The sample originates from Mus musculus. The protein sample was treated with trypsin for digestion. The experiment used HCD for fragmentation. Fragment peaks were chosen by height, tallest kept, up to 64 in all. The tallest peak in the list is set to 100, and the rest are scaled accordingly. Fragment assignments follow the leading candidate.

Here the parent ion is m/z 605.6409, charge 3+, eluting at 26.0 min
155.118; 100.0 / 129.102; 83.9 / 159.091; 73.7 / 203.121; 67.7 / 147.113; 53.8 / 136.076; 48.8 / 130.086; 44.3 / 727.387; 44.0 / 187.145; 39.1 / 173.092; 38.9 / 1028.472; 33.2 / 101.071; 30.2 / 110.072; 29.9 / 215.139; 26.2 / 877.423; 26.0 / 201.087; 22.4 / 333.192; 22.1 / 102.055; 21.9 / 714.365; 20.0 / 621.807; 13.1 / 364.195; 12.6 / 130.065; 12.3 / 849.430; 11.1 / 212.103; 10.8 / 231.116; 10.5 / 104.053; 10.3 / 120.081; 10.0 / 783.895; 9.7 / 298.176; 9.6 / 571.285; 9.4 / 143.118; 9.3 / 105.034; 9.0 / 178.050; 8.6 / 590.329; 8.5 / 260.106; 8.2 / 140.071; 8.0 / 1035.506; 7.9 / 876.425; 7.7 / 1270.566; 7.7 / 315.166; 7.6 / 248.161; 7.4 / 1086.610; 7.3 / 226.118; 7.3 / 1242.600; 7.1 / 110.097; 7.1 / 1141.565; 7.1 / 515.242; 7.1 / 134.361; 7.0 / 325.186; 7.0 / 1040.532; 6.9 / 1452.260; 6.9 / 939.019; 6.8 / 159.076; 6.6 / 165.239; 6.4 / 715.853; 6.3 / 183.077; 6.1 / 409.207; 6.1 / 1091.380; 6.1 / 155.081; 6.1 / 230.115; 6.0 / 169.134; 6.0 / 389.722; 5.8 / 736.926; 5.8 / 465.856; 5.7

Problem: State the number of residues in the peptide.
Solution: It has 16 residues.

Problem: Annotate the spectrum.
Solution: 147.11: y1, 248.16: y2, 590.33: y5, 727.39: y6, 364.20: y6++, 1028.47: y9, 1141.57: y10, 571.29: y10++, 1242.60: y11, 621.81: y11++, 231.12: b2, 129.10: y1-H2O, 130.09: y1-NH3, 783.90: y14-H2O++, 849.43: y15-H2O++, 203.12: a2, 101.07: imm. Q, 102.06: imm. E, 104.05: imm. M, 110.07: imm. H

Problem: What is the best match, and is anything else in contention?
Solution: VMQTLTLGEDHGRETK
Match probability: 99%

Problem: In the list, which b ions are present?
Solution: b2.

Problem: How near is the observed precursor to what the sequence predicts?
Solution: Calculated m/z 605.6404 implies an error of +0.9 ppm.

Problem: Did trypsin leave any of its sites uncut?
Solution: The missed-cleavage count is 1, with no cut after R13.

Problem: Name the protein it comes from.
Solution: Proliferation marker protein Ki-67 (Mki67, E9PVX6), residues 2345 to 2360.